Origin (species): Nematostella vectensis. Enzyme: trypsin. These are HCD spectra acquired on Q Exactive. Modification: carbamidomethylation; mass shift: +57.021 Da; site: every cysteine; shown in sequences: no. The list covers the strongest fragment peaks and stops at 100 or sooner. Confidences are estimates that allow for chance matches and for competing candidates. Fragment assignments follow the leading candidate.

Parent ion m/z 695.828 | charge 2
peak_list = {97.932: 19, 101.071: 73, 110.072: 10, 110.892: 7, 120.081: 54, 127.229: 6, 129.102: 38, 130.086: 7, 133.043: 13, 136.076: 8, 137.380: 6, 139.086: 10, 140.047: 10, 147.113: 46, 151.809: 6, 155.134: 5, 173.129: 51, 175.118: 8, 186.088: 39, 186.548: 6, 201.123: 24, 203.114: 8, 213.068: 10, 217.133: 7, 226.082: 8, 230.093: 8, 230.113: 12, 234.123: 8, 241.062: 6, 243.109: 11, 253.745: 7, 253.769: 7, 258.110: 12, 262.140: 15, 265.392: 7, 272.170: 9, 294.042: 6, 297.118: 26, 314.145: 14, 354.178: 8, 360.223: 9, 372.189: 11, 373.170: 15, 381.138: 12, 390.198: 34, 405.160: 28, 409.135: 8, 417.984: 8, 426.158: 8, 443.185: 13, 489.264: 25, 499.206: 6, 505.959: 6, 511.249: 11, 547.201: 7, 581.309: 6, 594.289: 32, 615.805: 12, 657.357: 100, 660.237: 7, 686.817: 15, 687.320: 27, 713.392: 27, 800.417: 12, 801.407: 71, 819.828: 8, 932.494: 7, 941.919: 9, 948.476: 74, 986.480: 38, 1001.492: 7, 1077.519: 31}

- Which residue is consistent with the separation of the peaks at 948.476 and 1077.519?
  The peaks are 129.043 apart, matching glutamate (E) with residue mass 129.043.

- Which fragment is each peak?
  657.357,y6
948.476,y9
101.071,Imm-Q
801.407,y8
120.081,Imm-F
147.113,y1
186.088,b2
129.102,y1-H2O
390.198,y3
594.289,y11-H2O^2+
1077.519,y10
687.320,prec-NH3^2+
297.118,b3-NH3
489.264,y4
373.170,y3-NH3
262.140,y2
314.145,b3
443.185,b4
230.113,int. QE-CO
258.110,int. QE
511.249,int. PAVQD
372.189,y3-H2O
243.109,int. NQ
426.158,b4-NH3
130.086,y1-NH3

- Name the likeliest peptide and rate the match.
  ANQEFGSPAVQDK (0.90)

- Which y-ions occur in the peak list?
  y1, y2, y3, y4, y6, y8, y9 and y10.

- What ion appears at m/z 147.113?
  m/z 147.113 represents y1, namely the last residue (K), charge 1+.

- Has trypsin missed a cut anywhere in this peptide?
  There are none.